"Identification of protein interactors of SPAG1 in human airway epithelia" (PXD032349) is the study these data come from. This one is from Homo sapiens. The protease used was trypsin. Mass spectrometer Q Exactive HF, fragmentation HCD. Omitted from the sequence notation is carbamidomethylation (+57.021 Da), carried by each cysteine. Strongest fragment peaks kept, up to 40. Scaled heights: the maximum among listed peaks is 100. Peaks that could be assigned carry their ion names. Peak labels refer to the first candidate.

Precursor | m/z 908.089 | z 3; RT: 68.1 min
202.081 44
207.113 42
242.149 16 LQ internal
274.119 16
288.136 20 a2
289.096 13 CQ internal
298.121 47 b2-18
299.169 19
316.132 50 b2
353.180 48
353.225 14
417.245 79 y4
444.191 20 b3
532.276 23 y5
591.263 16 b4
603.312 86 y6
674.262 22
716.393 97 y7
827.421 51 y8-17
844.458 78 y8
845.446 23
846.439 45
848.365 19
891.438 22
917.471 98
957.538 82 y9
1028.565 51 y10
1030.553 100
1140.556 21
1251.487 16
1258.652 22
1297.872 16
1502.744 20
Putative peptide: [Acetyl]-LCQFEEAKQDCDQALQLADGNVK - 0.40
Observed mass: 2721.245 Da